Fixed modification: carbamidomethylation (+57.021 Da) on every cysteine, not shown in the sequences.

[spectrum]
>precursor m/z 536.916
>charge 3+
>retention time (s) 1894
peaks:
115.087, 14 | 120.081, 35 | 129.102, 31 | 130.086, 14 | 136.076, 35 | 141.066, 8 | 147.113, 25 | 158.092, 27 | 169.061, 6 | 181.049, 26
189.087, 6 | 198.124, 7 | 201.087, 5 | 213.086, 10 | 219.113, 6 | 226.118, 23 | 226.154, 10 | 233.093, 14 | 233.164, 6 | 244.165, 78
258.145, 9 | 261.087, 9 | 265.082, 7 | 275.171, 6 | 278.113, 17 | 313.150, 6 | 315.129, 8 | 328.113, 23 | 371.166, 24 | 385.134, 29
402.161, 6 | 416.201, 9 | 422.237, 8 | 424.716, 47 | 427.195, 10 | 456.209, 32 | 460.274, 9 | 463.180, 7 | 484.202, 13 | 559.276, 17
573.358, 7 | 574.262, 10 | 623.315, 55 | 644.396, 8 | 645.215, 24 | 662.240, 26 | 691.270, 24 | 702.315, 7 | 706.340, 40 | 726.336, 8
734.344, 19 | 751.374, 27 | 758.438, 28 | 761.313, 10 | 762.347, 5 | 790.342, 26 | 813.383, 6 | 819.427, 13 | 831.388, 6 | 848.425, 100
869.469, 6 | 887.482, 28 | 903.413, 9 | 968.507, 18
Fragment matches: {"y1 +K": 147.11, "y2 +Q": 275.17, "y3 +F": 422.24, "y5 +SN": 623.32, "y6 +Q": 751.37, "y7 +P": 848.43, "y7 2+": 424.72, "b2 +YN": 278.11, "b6": 662.24, "b7 +V": 761.31, "y1-H2O": 129.10, "y1-NH3": 130.09, "y2-NH3": 258.15, "y6-NH3": 734.34, "y7-NH3 2+": 416.20, "b2-NH3": 261.09, "b6-NH3": 645.22, "int(PQ-CO)": 198.12, "int(PD)": 213.09, "int(PQ)": 226.12, "int(PQS)": 313.15, "int(PDD)": 328.11, "int(PDDG)": 385.13, "int(PQSN)": 427.20, "int(PDDGV)": 484.20, "int(PQSNF)": 574.26, "int(PQSNFQ)": 702.32, "imm(F)": 120.08, "imm(Y)": 136.08}
Putative IDs:
1) YNPDDGVPQSNFQK | 99%
Modified residues: none
Calculated monoisotopic mass: 1607.7216 Da
Matched intensity: 54%
Cleavages seen: 8 of 13
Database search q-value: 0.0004
Source protein: GA4 desaturase (SMACR_08858, A0A8S8ZFC6)
Position in protein: 56-69
Protein's organism: Sordaria macrospora
Precursor neutral mass: 1607.726 Da
Order not shown by the fragments: Y1-N2, P3-G6, S10-N11

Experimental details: Sampled organism(s): Sordaria macrospora. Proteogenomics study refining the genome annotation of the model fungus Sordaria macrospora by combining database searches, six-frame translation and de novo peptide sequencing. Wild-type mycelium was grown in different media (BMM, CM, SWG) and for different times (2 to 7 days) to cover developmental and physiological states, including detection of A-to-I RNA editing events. Digestion protease: trypsin.